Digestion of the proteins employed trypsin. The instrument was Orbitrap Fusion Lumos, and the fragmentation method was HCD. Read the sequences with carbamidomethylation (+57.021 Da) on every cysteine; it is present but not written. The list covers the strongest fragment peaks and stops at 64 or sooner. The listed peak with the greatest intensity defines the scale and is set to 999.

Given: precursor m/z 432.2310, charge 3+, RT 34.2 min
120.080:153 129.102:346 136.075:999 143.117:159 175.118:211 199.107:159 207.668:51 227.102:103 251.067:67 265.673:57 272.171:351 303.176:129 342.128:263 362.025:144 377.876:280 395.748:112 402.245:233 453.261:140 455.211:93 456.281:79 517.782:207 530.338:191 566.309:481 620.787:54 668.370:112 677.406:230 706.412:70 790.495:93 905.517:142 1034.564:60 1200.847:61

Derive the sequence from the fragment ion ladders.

Precursor m/z 432.2310, charge 3+, neutral mass 1293.671 Da.

With water plus a proton (19.018) as the starting point, the y ladder from the C-terminus reads:
y1 175.118: +156.100 = R
y2 303.176: +128.058 = Q
y3 402.245: +99.069 = V
y4 530.338: +128.093 = K
y5 677.406: +147.068 = F
y6 790.495: +113.089 = L/I
y7 905.517: +115.022 = D
y8 1034.564: +129.047 = E
How far from the last y ion to MH+? 260.11 = a mass that would fit L/I + M(+15.99), or P + Y

These singly charged ions give only part of the sequence: [260.11 Da]EDLFKVQR. I and L are not distinguished.

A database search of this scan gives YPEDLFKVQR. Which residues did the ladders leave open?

YP weighs 260.116, for the gap of 260.11.
The peptide's calculated mass is 1293.672 Da.

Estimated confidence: very high
Ion assignments: y1 = 175.118, y2 = 303.176, y3 = 402.245, y4 = 530.338, y4++ = 265.673, y5 = 677.406, y6 = 790.495, y6++ = 395.748, y7 = 905.517, y7++ = 453.261, y8 = 1034.564, y8++ = 517.782, y9++ = 566.309, y9+++ = 377.876, internal PE-CO = 199.107, internal PE = 227.102, internal PED = 342.128, internal PEDL = 455.211, immonium F = 120.080, immonium Y = 136.075